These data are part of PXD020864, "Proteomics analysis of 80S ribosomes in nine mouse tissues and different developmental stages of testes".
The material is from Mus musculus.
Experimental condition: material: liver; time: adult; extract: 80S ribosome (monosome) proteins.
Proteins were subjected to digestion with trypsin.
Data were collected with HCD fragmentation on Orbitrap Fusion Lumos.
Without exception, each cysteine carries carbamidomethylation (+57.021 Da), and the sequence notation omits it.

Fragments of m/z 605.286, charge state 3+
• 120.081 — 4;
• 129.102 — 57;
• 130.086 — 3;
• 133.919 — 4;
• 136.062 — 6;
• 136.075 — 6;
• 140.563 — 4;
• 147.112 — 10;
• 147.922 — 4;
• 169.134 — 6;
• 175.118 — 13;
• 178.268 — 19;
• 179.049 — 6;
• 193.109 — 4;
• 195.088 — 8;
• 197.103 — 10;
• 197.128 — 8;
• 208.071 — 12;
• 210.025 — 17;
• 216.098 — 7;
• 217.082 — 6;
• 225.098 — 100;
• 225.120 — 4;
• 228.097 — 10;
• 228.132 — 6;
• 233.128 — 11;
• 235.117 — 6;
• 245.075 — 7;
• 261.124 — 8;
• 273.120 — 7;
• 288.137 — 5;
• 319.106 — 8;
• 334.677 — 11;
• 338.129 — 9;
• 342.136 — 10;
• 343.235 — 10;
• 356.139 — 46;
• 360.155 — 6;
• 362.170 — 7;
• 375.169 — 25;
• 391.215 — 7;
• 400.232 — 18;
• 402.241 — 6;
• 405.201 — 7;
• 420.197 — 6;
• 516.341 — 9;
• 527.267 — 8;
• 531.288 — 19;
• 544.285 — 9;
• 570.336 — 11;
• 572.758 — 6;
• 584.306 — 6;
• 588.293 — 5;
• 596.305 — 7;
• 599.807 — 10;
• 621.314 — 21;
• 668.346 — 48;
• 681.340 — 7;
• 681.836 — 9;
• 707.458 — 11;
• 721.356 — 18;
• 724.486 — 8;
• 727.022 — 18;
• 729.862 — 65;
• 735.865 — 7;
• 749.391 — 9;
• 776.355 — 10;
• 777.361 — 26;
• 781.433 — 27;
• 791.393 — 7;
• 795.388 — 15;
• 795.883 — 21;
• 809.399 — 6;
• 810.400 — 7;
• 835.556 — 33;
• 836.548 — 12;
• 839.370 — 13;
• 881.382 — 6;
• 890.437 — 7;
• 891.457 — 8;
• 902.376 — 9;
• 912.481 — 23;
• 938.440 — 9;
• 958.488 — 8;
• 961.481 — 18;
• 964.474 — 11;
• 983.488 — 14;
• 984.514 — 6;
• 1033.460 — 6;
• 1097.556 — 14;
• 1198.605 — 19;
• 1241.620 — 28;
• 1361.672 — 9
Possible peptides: {"SHMPYTNAMIHEVQR": 0.99}
Chemical formula: C77H120N24O23S2
Explained intensity: 43%
Bond coverage: 11 of 14
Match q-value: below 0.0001
Source protein: Cytochrome P450 2C54 (Cyp2c54, Q6XVG2)
Residues: 343-357
Fragment ions: 175.118 y1 | 402.241 y3 | 531.288 y4 | 668.346 y5 | 334.677 y5^2 | 781.433 y6 | 391.215 y6^2 | 912.481 y7 | 1097.556 y9 | 1198.605 y10 | 599.807 y10^2 | 1361.672 y11 | 681.340 y11^2 | 729.862 y12^2 | 795.388 y13^2 | 225.098 b2 | 356.139 b3 | 902.376 b8 | 721.356 y12-17^2 | 338.129 b3-18 | 197.103 a2 | 362.170 PYT internal | 136.075 Imm-Y | 681.836 y11^2+i | 795.883 y13^2+i